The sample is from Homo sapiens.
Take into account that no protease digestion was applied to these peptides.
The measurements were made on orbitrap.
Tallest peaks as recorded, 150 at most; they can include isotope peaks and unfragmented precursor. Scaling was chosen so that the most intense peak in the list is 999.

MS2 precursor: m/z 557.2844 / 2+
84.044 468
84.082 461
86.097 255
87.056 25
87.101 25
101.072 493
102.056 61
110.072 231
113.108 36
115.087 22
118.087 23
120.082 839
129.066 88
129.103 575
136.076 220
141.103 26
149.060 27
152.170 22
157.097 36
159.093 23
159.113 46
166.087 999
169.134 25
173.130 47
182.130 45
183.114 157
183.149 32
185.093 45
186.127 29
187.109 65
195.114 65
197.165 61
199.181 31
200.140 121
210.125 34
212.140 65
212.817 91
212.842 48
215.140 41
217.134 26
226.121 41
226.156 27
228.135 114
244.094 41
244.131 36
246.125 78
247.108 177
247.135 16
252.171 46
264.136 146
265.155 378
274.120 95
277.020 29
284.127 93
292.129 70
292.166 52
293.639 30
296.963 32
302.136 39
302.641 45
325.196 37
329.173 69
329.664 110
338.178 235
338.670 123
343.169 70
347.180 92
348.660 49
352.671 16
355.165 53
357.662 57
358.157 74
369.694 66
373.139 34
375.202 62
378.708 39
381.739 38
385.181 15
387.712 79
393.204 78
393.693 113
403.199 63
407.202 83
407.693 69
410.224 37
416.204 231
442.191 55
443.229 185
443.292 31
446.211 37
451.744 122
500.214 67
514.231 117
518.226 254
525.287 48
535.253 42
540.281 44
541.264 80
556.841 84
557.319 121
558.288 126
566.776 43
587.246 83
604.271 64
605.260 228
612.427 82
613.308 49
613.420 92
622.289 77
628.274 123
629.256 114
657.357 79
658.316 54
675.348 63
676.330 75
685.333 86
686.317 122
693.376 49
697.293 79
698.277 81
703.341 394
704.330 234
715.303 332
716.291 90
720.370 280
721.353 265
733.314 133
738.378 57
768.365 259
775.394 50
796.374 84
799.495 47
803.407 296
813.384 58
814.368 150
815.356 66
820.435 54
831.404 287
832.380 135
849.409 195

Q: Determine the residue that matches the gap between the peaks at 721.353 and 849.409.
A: Difference 128.056, in line with glutamine (Q) (residue mass 128.059).

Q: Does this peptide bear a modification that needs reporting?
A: No.

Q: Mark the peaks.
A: 166.087 y1, 265.155 y2, 292.129 b2, 535.253 b4, 622.289 b5, 721.353 b6, 849.409 b7, 375.202 y3-H2O, 676.330 y6-H2O, 274.120 b2-H2O, 403.199 b3-NH3, 518.226 b4-NH3, 604.271 b5-H2O, 605.260 b5-NH3, 302.641 b5-H2O(2+), 703.341 b6-H2O, 704.330 b6-NH3, 352.671 b6-NH3(2+), 831.404 b7-H2O, 832.380 b7-NH3, 416.204 b7-H2O(2+), 101.072 a1, 264.136 a2, 284.127 DSV-H2O internal, 302.136 DSV internal, 84.044 Q-NH3 immonium, 84.082 K-NH3 immonium, 120.082 F immonium, 136.076 Y immonium

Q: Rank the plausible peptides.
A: QYKDSVQVF
Confidence in the match: near certain, 99%